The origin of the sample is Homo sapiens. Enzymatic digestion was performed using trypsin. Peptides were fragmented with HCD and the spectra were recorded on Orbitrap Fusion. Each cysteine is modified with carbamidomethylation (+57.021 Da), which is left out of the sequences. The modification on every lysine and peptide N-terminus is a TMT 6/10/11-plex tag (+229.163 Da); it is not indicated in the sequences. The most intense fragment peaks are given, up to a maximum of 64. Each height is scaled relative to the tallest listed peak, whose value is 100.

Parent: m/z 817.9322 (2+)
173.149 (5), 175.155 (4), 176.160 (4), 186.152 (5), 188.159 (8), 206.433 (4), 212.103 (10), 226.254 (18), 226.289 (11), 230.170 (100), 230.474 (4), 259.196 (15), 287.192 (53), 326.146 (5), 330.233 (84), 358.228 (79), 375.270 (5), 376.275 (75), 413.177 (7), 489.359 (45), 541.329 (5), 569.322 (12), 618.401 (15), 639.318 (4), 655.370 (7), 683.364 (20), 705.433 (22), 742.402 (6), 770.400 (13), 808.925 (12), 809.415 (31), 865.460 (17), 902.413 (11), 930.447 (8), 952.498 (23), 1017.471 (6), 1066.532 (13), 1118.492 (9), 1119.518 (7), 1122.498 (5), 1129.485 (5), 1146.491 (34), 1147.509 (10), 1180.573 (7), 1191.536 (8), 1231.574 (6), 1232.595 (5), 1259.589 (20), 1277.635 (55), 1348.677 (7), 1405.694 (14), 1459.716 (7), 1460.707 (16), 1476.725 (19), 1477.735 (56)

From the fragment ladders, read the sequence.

Precursor m/z = 817.9322, charge = 2+, neutral mass = 1633.850 Da.

Starting from water plus a proton (19.018), the y series reads from the C-terminus:
y1 376.275: +357.257 = K(+229.16)
y2 489.359: +113.084 = L/I
y3 618.401: +129.042 = E
y4 705.433: +87.032 = S
y5 865.460: +160.027 = C(+57.02)
y6 952.498: +87.038 = S
y7 1066.532: +114.034 = N
y8 1180.573: +114.041 = N
y9 1277.635: +97.062 = P
y10 1348.677: +71.042 = A
Taking the last y ion from MH+ leaves 286.18 = G with the terminal +229.16

In the b series, reading runs from the N-terminus and begins at a proton (1.007):
b1 287.192: +286.185 = G with the terminal +229.16
b2 358.228: +71.036 = A
b4 569.322: +211.094 = a gap consistent with N + P
b5 683.364: +114.042 = N
b6 770.400: +87.036 = S
b8 1017.471: +247.071 = a gap consistent with C(+57.02) + S
b10 1259.589: +242.118 = a gap consistent with E + L/I, or N + Q
What remains between the final b ion and the whole peptide (MH+, less water)? 357.26 = K(+229.16)

The matching sequence is GAPNNSCSEIK, which has a calculated mass of 1633.850 Da. The ladders do not distinguish L from I.

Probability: 99%
What each peak is: 376.275 is y1+; 489.359 is y2+; 618.401 is y3+; 705.433 is y4+; 865.460 is y5+; 952.498 is y6+; 1066.532 is y7+; 1180.573 is y8+; 1277.635 is y9+; 639.318 is y9++; 1348.677 is y10+; 287.192 is b1+; 358.228 is b2+; 569.322 is b4+; 683.364 is b5+; 770.400 is b6+; 1017.471 is b8+; 1146.491 is b9+; 1259.589 is b10+; 1129.485 is b9-NH3+; 259.196 is a1+; 330.233 is a2+; 541.329 is a4+; 655.370 is a5+; 742.402 is a6+; 808.925 is parent-H2O++; 809.415 is parent-NH3++; 212.103 is internal-PN; 326.146 is internal-PNN; 413.177 is internal-PNNS; 230.170 is whole tag